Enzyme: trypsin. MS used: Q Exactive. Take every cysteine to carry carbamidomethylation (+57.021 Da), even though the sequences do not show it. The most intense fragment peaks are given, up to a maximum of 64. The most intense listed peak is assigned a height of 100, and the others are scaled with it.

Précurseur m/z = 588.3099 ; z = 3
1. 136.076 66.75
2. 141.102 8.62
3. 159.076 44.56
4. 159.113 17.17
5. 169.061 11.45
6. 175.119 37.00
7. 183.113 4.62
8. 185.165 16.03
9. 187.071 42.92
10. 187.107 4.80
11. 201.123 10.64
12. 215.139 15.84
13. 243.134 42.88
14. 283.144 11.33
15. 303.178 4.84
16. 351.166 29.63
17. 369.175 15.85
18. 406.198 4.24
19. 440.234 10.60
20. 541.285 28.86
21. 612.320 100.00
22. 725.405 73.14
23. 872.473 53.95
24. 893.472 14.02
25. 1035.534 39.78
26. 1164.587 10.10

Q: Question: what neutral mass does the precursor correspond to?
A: 1761.908 Da, i.e. (m/z − 1.00728) × 3.

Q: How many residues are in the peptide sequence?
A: 16 amino acid residues.

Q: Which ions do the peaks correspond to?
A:
136.08 → immonium Y
159.08 → a2
159.11 → int SV-CO
169.06 → b2-H2O
175.12 → y1
183.11 → int LS-H2O
187.07 → b2
187.11 → int SV
201.12 → int LS
215.14 → int LE-CO
243.13 → int LE
303.18 → y3
369.18 → b4-H2O
406.20 → int LEY
440.23 → y4
541.29 → y5
612.32 → y6
725.41 → y7
872.47 → y8
1035.53 → y9
1164.59 → y10

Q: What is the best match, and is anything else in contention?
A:
#1 EGLSVLEYFIATHGAR (prob. 0.99)

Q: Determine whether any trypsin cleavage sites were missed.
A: Zero.